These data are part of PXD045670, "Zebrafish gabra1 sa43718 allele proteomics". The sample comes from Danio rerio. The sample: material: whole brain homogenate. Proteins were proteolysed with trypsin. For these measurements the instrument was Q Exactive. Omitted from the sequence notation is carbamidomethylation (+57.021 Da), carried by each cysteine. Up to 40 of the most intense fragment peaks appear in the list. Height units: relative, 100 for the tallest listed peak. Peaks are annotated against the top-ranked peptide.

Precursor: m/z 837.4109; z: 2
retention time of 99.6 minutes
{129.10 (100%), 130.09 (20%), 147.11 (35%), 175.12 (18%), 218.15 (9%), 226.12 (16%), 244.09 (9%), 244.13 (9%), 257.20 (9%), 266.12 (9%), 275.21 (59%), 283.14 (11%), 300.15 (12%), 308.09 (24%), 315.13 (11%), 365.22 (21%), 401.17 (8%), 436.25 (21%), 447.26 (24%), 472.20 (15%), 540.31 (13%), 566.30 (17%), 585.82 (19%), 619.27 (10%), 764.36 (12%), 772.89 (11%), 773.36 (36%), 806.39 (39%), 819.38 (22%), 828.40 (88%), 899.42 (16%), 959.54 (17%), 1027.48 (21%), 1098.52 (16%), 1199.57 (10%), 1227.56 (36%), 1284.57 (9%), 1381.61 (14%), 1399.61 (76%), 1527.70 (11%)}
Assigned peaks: 147.11 [y1], 275.21 [y2], 447.26 [y4], 566.30 [y10++], 772.89 [y14++], 244.09 [b2], 315.13 [b3], 899.42 [b8], 1027.48 [b9], 1098.52 [b10], 1227.56 [b11], 1284.57 [b12], 1399.61 [b13], 1527.70 [b14], 764.36 [b14++], 129.10 [y1-H2O], 130.09 [y1-NH3], 257.20 [y2-H2O], 1381.61 [b13-H2O], 828.40 [parent-H2O++], 244.13 [int. DK], 300.15 [int. ALD]
Suggested sequence: ENALDRAEQAEGDKK, probability 0.99
Monoisotopic mass: 1672.8016 Da | Mass error: +3.3 ppm | Bonds covered: 11 of 14 | Protein match: Tropomyosin alpha-1 chain isoform X18 (tpm1, A0AB32TJD6) | Precursor neutral mass: 1672.807 Da | Order not fixed by the main ion series: L4-D5, R6-E8